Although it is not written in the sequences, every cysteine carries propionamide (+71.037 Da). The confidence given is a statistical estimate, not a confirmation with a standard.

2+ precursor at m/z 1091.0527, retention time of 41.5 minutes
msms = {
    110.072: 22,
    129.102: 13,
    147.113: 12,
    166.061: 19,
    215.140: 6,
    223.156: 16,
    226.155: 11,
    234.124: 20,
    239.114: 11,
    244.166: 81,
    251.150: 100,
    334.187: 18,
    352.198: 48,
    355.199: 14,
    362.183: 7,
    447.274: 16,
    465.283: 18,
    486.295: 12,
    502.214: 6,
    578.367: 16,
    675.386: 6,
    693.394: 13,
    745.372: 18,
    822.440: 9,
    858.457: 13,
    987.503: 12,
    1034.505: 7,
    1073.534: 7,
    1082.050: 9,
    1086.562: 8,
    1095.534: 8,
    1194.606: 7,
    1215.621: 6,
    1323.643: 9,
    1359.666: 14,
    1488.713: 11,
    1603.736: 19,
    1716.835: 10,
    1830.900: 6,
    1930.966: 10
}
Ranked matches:
- LHTLLDEGSEVELGSDLEPK | secure, 99%
Modifications: none
Chemical formula: C94H153N23O36
Calculated mass: 2180.0849 Da
Error: +2.7 ppm
Share of listed intensity explained: 90%
Measured neutral mass: 2180.091 Da
Residues whose order the peaks leave open: G8-S9, G14-D16, L17-E18
Peak identities: y1 147.113, y2 244.166, y4 486.295, y7 745.372, y8 858.457, y9 987.503, y10 1086.562, y11 1215.621, y13 1359.666, y14 1488.713, y15 1603.736, y16 1716.835, y18 1930.966, y19^2+ 1034.505, b2 251.150, b3 352.198, b4 465.283, b5 578.367, b6 693.394, b7 822.440, b10 1095.534, b11 1194.606, b12 1323.643, y1-H2O 129.102, y2-H2O 226.155, y3-H2O 355.199, b3-H2O 334.187, b4-H2O 447.274, b6-H2O 675.386, a2 223.156, precursor-H2O^2+ 1082.050, int(TL) 215.140, int(HT) 239.114, imm(H) 110.072

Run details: Protease: trypsin. Spectrometer: Q Exactive.